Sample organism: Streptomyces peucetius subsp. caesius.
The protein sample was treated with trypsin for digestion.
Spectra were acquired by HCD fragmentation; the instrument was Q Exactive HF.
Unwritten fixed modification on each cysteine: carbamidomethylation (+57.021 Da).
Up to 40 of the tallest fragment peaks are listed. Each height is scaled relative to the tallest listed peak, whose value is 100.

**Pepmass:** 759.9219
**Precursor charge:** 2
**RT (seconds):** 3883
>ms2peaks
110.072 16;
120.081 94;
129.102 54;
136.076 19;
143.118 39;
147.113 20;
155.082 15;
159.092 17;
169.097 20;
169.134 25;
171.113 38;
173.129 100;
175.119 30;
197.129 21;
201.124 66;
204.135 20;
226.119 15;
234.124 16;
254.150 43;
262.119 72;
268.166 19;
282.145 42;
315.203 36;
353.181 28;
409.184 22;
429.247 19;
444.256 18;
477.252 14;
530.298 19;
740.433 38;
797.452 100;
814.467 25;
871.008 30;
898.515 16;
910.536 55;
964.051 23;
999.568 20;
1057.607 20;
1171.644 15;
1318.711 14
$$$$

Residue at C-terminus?
Lysine [K].

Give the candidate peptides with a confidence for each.
TVFNFLGPLTNPAK (0.99)

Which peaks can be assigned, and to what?
mz,ion
120.08,imm. F
129.10,y1-H2O
143.12,internal-LG-CO
147.11,y1
155.08,internal-GP
169.10,internal-PA
171.11,internal-LG
173.13,a2
201.12,b2
234.12,internal-FN-CO
262.12,internal-FN
268.17,internal-LGP
315.20,y3
429.25,y4
530.30,y5
740.43,y7
797.45,y8
910.54,y9
1057.61,y10
1171.64,y11
1318.71,y12

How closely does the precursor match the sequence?
Against the calculated m/z of 759.9194, the error is +3.3 ppm.

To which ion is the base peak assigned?
Ion: a2. m/z: 173.129. Corresponds to the first 2 residues (TV), charge 1+, minus CO.